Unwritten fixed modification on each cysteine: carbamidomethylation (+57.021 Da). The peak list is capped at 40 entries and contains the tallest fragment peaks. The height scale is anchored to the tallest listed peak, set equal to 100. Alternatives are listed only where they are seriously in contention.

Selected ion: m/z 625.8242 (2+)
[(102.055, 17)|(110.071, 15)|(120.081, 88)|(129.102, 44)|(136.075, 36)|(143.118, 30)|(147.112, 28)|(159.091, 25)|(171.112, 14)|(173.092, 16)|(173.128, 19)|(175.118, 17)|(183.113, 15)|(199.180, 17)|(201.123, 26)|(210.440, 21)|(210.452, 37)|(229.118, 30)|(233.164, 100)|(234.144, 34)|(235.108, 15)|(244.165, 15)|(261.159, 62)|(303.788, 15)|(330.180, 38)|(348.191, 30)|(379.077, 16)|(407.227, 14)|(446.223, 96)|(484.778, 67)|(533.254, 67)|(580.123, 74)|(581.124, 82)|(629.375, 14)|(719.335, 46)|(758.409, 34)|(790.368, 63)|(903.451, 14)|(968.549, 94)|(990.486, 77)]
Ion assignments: 120.081 is Imm-F; 129.102 is y1-H2O; 147.112 is y1; 159.091 is Imm-W; 173.128 is internal SL-CO; 183.113 is internal SL-H2O; 201.123 is internal SL; 233.164 is a2; 234.144 is y2; 235.108 is internal FS; 261.159 is b2; 330.180 is b3-H2O; 348.191 is b3; 446.223 is y4; 533.254 is y5; 719.335 is y6; 790.368 is y7; 903.451 is y8; 990.486 is y9
First choice: IFSLAWSPDSK (confidence 99%)
Modifications: none; Formula: C59H87N13O17; Error: -0.4 ppm; Intensity explained: 57%; Backbone bonds with an ion: 8 of 10; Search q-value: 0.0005; Measured neutral mass: 1249.634 Da

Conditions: Sample source (organism): Actinia fragacea. Recorded for this sample: material: nematocysts; extract: SDT buffer protein extract, trypsin digest. Proteolysis: trypsin. MS/MS acquired on Q Exactive HF.